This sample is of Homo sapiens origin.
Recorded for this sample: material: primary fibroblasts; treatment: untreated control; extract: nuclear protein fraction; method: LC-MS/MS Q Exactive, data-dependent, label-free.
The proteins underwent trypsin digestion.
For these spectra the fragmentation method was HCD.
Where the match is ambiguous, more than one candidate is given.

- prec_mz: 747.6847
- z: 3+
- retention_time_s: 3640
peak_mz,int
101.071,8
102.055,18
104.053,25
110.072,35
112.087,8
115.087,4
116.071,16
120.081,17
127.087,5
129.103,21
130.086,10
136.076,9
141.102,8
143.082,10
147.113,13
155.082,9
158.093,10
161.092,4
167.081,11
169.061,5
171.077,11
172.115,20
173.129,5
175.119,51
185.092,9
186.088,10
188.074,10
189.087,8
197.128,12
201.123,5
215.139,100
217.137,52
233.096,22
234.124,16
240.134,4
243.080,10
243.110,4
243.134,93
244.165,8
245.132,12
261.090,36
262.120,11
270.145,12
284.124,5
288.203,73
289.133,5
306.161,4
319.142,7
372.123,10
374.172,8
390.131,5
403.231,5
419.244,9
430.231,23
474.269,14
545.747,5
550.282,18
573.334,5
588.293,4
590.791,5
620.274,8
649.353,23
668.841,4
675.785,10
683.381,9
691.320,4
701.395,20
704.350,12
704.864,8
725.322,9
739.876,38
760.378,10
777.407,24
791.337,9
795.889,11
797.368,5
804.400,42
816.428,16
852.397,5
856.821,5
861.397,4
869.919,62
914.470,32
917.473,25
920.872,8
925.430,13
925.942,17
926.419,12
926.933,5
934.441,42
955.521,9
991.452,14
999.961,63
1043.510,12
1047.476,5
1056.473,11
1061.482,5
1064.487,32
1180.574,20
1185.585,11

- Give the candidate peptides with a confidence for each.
  LEMEMEAARHEHQVMLMR, 99%

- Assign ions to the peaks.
  101.071 is imm. Q, 102.055 is imm. E, 104.053 is imm. M, 110.072 is imm. H, 112.087 is imm. R-NH3, 115.087 is internal-AA-CO, 143.082 is internal-AA, 158.093 is y1-NH3, 175.119 is y1, 215.139 is a2, 217.137 is internal-ML-CO, 233.096 is internal-EM-CO, 243.080 is internal-EM-H2O, 243.134 is b2, 245.132 is internal-ML, 261.090 is internal-EM, 289.133 is y2-NH3, 306.161 is y2, 372.123 is internal-EME-H2O, 374.172 is b3, 390.131 is internal-EME, 419.244 is y3, 550.282 is y4, 590.791 is y9^2, 649.353 is y5, 668.841 is y10^2, 739.876 is y12^2, 760.378 is y6-NH3, 777.407 is y6, 795.889 is y13-NH3^2, 804.400 is y13^2, 869.919 is y14^2, 914.470 is y7, 925.430 is y15-H2O^2, 934.441 is y15^2, 991.452 is y16-NH3^2, 999.961 is y16^2, 1043.510 is y8, 1061.482 is b9, 1064.487 is y17^2, 1180.574 is y9

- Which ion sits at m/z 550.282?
  Ion: y4. m/z: 550.282. Corresponds to the last 4 residues (MLMR), charge 1+.

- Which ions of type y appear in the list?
  y1, y2, y3, y4, y5, y6, y7, y8, y9, y10, y12, y13, y14, y15, y16 and y17.

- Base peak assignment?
  Ion a2 is the peak at m/z 215.139: the first 2 residues (LE), charge 1+, minus CO.